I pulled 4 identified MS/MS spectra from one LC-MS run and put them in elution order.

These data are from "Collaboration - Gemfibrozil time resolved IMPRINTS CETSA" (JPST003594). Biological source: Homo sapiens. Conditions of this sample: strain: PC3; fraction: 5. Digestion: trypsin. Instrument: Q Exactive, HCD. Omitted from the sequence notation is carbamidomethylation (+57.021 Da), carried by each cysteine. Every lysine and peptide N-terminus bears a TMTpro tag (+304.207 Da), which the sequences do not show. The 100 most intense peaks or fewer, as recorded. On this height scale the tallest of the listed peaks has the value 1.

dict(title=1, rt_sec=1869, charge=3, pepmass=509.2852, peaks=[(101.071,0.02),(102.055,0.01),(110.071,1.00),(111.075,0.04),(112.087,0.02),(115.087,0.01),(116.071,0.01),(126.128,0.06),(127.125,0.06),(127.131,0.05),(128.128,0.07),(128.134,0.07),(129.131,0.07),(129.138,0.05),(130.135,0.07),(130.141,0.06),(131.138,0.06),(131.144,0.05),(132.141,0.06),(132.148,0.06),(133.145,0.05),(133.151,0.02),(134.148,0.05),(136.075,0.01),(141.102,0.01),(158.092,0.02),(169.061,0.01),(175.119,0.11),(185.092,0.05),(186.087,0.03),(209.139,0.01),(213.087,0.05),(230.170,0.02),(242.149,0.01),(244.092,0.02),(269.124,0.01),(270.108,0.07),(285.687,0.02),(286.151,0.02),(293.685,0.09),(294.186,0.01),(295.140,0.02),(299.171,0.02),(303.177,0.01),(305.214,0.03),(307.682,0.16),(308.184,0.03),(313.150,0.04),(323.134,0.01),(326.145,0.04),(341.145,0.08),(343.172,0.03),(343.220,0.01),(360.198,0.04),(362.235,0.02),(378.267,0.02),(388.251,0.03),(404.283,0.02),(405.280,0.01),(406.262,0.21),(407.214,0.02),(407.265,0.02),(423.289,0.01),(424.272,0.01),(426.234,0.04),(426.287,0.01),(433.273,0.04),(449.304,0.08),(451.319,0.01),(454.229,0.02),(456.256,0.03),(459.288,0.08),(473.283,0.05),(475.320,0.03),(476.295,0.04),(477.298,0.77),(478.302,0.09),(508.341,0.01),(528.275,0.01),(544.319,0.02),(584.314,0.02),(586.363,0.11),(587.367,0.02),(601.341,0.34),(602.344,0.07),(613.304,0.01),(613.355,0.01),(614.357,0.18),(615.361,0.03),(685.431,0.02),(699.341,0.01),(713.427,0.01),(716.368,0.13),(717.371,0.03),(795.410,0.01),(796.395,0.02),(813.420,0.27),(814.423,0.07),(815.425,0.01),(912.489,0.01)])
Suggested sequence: TAHVPDGALGQR 0.99
Modifications: only the fixed ones | Share of listed intensity explained: 89% | Precursor neutral mass: 1524.834 Da
Interpreted peaks: 110.071 [imm H], 477.298 [b(2)], 601.341 [y(6)], 813.420 [y(8)], 406.262 [b(1)], 614.357 [b(3)], 307.682 [b(3)^2], 716.368 [y(7)], 586.363 [a(3)], 175.119 [y(1)], 478.302 [b(2) iso1], 449.304 [a(2)], 341.145 [internal PDGA], 459.288 [b(2)-H2O], 128.128 [tag reporter], 602.344 [y(6) iso1], 814.423 [y(8) iso1], 130.135 [tag reporter], 128.134 [tag reporter], 270.108 [internal PDG], 129.131 [tag reporter], 132.148 [tag reporter], 126.128 [tag reporter], 131.138 [tag reporter], 130.141 [tag reporter], 127.125 [tag reporter], 132.141 [tag reporter], 134.148 [tag reporter], 127.131 [tag reporter], 131.144 [tag reporter], 213.087 [internal PD], 133.145 [tag reporter], 473.283 [y(4)], 129.138 [tag reporter], 185.092 [internal PD-CO], 360.198 [y(3)], 111.075 [imm H iso1], 343.172 [y(3)-NH3], 717.371 [y(7) iso1], 615.361 [b(3) iso1], 186.087 [internal GQ], 456.256 [y(4)-NH3], 305.214 [whole tag], 308.184 [b(3)^2 iso1], 158.092 [y(1)-NH3], 244.092 [internal DGA], 407.214 [y(8)^2], 286.151 [y(2)-NH3], 796.395 [y(8)-NH3], 407.265 [b(1) iso1], 133.151 [tag reporter], 454.229 [internal PDGAL], 587.367 [a(3) iso1], 544.319 [y(5)], 299.171 [internal LGQ], 112.087 [imm R-NH3], 584.314 [y(6)-NH3], 378.267 [a(1)], 101.071 [imm Q], 685.431 [a(4)], 699.341 [y(7)-NH3], 815.425 [y(8) iso2], 912.489 [y(9)], 713.427 [b(4)], 303.177 [y(2)], 795.410 [y(8)-H2O], 242.149 [internal GAL]

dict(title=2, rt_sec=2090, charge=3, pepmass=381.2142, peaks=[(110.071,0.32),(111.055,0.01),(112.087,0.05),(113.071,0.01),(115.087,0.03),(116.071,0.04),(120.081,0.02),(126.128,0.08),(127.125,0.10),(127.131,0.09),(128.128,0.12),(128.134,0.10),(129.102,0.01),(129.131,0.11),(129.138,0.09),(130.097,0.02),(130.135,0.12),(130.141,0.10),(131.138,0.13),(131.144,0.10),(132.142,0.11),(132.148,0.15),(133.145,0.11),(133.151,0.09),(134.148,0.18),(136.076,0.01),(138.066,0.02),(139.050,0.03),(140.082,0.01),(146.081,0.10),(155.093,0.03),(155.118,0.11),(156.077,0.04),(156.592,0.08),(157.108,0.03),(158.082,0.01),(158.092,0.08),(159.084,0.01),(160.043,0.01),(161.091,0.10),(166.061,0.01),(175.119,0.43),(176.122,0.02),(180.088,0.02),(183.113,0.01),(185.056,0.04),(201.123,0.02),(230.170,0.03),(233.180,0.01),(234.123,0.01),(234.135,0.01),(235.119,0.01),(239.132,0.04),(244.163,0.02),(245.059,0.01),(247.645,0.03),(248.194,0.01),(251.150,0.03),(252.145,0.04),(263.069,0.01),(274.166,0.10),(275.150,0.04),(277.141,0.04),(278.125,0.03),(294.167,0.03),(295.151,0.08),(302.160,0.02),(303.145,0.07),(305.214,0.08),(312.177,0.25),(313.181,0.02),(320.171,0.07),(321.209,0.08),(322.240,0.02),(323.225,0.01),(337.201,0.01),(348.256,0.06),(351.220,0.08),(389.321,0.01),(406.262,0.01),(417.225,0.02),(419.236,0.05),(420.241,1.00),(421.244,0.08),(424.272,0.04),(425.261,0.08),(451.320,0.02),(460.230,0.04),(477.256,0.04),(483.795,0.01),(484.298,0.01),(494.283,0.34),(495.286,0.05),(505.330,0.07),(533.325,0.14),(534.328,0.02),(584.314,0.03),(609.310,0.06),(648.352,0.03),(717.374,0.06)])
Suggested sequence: DLDS[Dehydrated]LHR 0.90
Modifications: dehydration on S4 | Share of listed intensity explained: 79% | Precursor neutral mass: 1140.621 Da
Interpreted peaks: 420.241 [b(1)], 175.119 [y(1)], 494.283 [y(4)], 110.071 [imm H], 312.177 [y(2)], 134.148 [tag reporter], 132.148 [tag reporter], 533.325 [b(2)], 131.138 [tag reporter], 130.135 [tag reporter], 128.128 [tag reporter], 129.131 [tag reporter], 133.145 [tag reporter], 132.142 [tag reporter], 155.118 [internal S[Dehydrated]L-CO], 127.125 [tag reporter], 130.141 [tag reporter], 128.134 [tag reporter], 131.144 [tag reporter], 127.131 [tag reporter], 133.151 [tag reporter], 129.138 [tag reporter], 305.214 [whole tag], 425.261 [y(3)], 126.128 [tag reporter], 156.592 [y(2)^2], 421.244 [b(1) iso1], 295.151 [y(2)-NH3], 158.092 [y(1)-NH3], 320.171 [internal S[Dehydrated]LH], 505.330 [a(2)], 717.374 [b(4)], 609.310 [y(5)], 495.286 [y(4) iso1], 112.087 [imm R-NH3], 185.056 [internal DS[Dehydrated]], 477.256 [y(4)-NH3], 239.132 [y(4)-NH3^2], 294.167 [y(2)-H2O], 251.150 [internal LH], 648.352 [b(3)], 247.645 [y(4)^2], 157.108 [y(1)-H2O], 302.160 [internal S[Dehydrated]LH-H2O], 313.181 [y(2) iso1], 176.122 [y(1) iso1], 534.328 [b(2) iso1], 183.113 [internal S[Dehydrated]L]

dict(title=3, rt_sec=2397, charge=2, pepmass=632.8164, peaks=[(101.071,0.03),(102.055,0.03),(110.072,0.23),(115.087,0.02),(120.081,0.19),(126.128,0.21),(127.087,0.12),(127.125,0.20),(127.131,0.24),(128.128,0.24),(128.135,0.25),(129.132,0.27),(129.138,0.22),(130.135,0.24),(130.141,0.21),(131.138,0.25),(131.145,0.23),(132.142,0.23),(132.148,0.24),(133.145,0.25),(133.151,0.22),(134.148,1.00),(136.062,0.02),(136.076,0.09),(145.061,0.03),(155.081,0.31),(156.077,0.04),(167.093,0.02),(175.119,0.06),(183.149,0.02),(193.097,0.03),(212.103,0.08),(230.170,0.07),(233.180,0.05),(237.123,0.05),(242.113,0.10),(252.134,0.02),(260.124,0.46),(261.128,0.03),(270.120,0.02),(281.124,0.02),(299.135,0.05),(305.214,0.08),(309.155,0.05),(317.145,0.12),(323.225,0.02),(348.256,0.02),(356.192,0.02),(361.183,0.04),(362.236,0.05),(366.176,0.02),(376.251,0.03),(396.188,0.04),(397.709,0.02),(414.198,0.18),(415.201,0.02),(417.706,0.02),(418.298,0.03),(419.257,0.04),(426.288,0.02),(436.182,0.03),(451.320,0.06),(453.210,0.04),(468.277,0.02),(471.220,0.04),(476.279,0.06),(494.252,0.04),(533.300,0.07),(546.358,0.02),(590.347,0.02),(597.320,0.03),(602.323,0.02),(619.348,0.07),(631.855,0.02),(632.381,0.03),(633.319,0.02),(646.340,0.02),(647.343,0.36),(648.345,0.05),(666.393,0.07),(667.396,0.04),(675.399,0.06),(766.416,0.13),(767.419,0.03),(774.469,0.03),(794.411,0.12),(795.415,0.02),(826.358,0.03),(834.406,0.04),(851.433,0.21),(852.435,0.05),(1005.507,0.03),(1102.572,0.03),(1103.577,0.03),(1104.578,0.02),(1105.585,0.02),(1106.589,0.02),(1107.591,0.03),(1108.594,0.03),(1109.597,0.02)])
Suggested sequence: GGGGNFGPGPGS 0.99
Modifications: only the fixed ones | Share of listed intensity explained: 81% | Precursor neutral mass: 1263.618 Da
Interpreted peaks: 134.148 [tag reporter], 260.124 [y(3)], 647.343 [b(5)], 155.081 [internal GP], 129.132 [tag reporter], 128.135 [tag reporter], 131.138 [tag reporter], 133.145 [tag reporter], 127.131 [tag reporter], 128.128 [tag reporter], 130.135 [tag reporter], 132.148 [tag reporter], 132.142 [tag reporter], 131.145 [tag reporter], 129.138 [tag reporter], 133.151 [tag reporter], 130.141 [tag reporter], 851.433 [b(7)], 126.128 [tag reporter], 127.125 [tag reporter], 120.081 [imm F], 414.198 [y(5)], 766.416 [a(6)], 317.145 [y(4)], 794.411 [b(6)], 127.087 [internal GP-CO], 242.113 [y(3)-H2O], 305.214 [whole tag], 212.103 [internal GPG], 533.300 [b(4)], 619.348 [a(5)], 476.279 [b(3)], 362.236 [b(1)], 648.345 [b(5) iso1], 299.135 [y(4)-H2O], 309.155 [internal GPGP], 852.435 [b(7) iso1], 834.406 [b(7)-NH3], 471.220 [y(6)], 396.188 [y(5)-H2O], 453.210 [y(6)-H2O], 419.257 [b(2)], 1005.507 [b(9)], 261.128 [y(3) iso1], 145.061 [y(2)-H2O], 767.419 [a(6) iso1], 795.415 [b(6) iso1], 415.201 [y(5) iso1], 252.134 [internal PGP]

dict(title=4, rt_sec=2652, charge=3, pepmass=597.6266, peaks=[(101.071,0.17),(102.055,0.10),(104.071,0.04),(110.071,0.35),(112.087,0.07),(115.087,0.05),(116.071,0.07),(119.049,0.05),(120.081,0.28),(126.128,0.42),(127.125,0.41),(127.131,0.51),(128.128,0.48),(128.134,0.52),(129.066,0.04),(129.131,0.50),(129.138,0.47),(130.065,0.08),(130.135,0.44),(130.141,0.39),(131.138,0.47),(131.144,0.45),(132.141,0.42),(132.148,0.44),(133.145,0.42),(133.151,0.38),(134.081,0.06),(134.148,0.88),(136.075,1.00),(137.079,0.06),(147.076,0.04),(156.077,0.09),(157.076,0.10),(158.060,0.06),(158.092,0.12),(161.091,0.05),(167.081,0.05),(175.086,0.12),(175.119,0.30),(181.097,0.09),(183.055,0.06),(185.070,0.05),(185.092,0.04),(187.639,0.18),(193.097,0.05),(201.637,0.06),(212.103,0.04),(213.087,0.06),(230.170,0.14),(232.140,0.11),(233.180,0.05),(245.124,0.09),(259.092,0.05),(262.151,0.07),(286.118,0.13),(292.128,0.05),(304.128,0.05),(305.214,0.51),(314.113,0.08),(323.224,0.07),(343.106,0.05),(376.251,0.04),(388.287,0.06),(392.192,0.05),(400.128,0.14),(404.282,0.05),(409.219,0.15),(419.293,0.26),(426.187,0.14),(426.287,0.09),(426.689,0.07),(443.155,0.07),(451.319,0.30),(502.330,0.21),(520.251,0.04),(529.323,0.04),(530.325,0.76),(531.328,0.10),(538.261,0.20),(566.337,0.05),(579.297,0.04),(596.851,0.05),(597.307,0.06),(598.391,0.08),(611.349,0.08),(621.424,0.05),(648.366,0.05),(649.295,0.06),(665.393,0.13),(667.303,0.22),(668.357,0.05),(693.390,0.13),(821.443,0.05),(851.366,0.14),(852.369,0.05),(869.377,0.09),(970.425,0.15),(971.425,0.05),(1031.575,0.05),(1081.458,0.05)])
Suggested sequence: PQYQTW[Oxidation]EEFSR 0.90
Modifications: oxidation on W6 | Share of listed intensity explained: 77% | Precursor neutral mass: 1789.858 Da
Interpreted peaks: 136.075 [imm Y], 134.148 [tag reporter], 530.325 [b(2)], 128.134 [tag reporter], 305.214 [whole tag], 127.131 [tag reporter], 129.131 [tag reporter], 128.128 [tag reporter], 129.138 [tag reporter], 131.138 [tag reporter], 131.144 [tag reporter], 132.148 [tag reporter], 130.135 [tag reporter], 126.128 [tag reporter], 133.145 [tag reporter], 132.141 [tag reporter], 127.125 [tag reporter], 130.141 [tag reporter], 133.151 [tag reporter], 175.119 [y(1)], 120.081 [imm F], 667.303 [y(5)], 502.330 [a(2)], 538.261 [y(4)], 101.071 [imm Q], 409.219 [y(3)], 970.425 [y(7)], 851.366 [y(6)-H2O], 426.187 [y(6)-H2O^2], 665.393 [a(3)], 286.118 [internal TW[Oxidation]-H2O], 693.390 [b(3)], 158.092 [y(1)-NH3], 102.055 [imm E], 531.328 [b(2) iso1], 869.377 [y(6)], 245.124 [y(2)-NH3], 112.087 [imm R-NH3], 426.689 [y(6)-H2O^2 iso1], 262.151 [y(2)], 649.295 [y(5)-H2O], 137.079 [imm Y iso1], 852.369 [y(6)-H2O iso1], 821.443 [b(4)], 971.425 [y(7) iso1], 392.192 [y(3)-NH3], 292.128 [internal QY], 304.128 [internal TW[Oxidation]], 259.092 [internal EE], 1081.458 [y(8)-NH3], 520.251 [y(4)-H2O]